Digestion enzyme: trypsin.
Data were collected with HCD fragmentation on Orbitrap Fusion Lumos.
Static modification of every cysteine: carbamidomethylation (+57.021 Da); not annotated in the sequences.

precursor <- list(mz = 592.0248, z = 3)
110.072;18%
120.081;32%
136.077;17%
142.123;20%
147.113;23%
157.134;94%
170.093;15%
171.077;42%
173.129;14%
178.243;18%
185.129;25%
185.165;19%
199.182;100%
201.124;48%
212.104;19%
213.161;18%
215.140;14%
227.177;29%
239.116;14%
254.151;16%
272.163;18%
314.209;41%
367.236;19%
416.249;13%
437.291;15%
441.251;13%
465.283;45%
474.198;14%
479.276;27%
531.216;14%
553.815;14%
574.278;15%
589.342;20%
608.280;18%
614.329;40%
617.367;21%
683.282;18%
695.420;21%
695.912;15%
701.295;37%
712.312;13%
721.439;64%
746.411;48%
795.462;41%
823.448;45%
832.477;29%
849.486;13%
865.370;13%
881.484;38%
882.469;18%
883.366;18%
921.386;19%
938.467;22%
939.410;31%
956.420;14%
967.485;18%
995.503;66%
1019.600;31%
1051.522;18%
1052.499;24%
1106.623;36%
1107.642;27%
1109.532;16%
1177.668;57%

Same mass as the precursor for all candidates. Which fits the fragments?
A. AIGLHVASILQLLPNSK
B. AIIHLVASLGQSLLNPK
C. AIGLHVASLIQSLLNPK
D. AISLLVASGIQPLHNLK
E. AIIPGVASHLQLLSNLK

D (AISLLVASGIQPLHNLK). The number of matched b and y ions is 3 for A, 3 for B, 3 for C, 12 for D and 3 for E.

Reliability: 99%
Peak annotations: immonium H 110.07; y1 147.11; a2 157.13; b2 185.13; b3-18 254.15; b3 272.16; ISL internal 314.21; b4-18 367.24; y10(2+) 553.82; y11(2+) 589.34; y13(2+) 695.42; y6 721.44; y15(2+) 795.46; y7-17 832.48; y7 849.49; y9 1019.60; y10 1106.62; y11 1177.67